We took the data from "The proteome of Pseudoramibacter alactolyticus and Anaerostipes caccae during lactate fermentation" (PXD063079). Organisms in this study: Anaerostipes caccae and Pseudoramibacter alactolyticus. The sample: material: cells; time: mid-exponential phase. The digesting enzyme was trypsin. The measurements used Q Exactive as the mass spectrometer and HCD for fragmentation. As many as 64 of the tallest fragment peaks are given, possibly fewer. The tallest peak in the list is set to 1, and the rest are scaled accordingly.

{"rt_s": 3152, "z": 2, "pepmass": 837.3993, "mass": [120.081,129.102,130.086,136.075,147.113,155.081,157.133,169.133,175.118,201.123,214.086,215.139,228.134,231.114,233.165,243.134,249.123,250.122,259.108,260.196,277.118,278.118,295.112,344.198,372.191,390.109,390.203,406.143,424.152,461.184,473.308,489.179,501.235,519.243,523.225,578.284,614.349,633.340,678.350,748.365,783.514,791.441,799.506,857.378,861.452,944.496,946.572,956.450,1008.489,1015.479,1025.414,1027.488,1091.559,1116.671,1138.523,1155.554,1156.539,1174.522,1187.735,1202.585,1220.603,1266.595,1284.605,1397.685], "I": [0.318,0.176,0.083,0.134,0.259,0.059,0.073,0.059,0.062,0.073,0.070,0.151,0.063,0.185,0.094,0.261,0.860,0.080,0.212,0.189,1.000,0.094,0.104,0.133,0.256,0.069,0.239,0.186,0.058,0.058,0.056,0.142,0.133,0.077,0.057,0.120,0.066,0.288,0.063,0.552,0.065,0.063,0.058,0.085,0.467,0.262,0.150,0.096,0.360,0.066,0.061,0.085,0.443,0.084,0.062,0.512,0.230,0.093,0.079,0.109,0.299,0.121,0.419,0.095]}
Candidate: EFIEFM[+15.9949]IDC[+57.0215]NVLK
Conf.: 99%
Other candidates: n/a
Mods: oxidation on M6 and carbamidomethylation on C9
Chemical formula: C75H116N16O23S2
Calculated monoisotopic mass: 1672.7841 Da
Share of listed intensity explained: 74%
Cleavages seen: 10 of 12
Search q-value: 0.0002
Taxon: Anaerostipes caccae
Observed mass: 1672.784 Da
Order taken from the database: E1-F2, N10-V11
Explained peaks:
- F immonium, 120.08
- y1-H2O, 129.10
- y1-NH3, 130.09
- y1, 147.11
- internal IE-CO, 215.14
- internal IE, 243.13
- a2, 249.12
- b2-H2O, 259.11
- y2, 260.20
- b2, 277.12
- internal FM[+15.9949], 295.11
- b3-H2O, 372.19
- internal DC[+57.0215]N, 390.11
- b3, 390.20
- internal EFM[+15.9949]-H2O, 406.14
- internal EFM[+15.9949], 424.15
- y4, 473.31
- internal DC[+57.0215]NV, 489.18
- b4-H2O, 501.24
- b4, 519.24
- internal FM[+15.9949]ID, 523.23
- y9(2+), 578.28
- y5, 633.34
- y6, 748.37
- y7, 861.45
- y8, 1008.49
- y9-CH4SO, 1091.56
- y9-NH3, 1138.52
- y9, 1155.55
- y10-CH4SO, 1220.60
- y10-H2O, 1266.60
- y10, 1284.61
- y11, 1397.69